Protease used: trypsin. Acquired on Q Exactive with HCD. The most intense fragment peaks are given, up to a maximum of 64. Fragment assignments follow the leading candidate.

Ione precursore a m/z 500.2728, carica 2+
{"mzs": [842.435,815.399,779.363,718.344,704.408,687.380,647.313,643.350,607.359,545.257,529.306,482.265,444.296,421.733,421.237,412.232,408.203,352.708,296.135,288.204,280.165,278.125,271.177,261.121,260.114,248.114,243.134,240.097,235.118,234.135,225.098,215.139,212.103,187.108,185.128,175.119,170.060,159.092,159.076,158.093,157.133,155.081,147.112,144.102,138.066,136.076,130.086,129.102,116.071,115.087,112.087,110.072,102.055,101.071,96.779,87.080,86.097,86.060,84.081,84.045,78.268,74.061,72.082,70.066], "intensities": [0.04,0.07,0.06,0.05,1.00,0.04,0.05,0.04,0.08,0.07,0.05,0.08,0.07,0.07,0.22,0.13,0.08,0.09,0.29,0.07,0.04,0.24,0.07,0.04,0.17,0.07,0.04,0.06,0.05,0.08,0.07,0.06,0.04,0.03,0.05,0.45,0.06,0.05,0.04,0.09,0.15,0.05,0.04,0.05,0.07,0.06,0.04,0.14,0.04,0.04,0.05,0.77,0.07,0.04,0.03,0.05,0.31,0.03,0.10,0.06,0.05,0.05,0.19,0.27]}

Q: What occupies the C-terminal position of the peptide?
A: R, arginine.

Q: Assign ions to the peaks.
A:
y1: 175.119
y4: 444.296
y5: 607.359
y6: 704.408
y6^2: 352.708
y7^2: 421.237
b2: 159.076
b3: 296.135
y1-17: 158.093
y6-17: 687.380
b3-18: 278.125
internal SH: 225.098
internal HP: 235.118
internal PY: 261.121
P immonium: 70.066
V immonium: 72.082
L/I immonium: 86.097
H immonium: 110.072
R-17 immonium: 112.087
Y immonium: 136.076
y7^2 13C: 421.733

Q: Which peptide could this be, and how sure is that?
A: ASHPYIGVR
Match confidence: 0.99

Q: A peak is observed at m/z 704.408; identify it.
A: For m/z 704.408, the assignment is y6: the last 6 residues (PYIGVR), charge 1+.

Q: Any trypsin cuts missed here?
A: No site was missed.

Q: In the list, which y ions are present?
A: y1, y4, y5, y6 and y7.

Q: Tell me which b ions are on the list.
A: b2 and b3.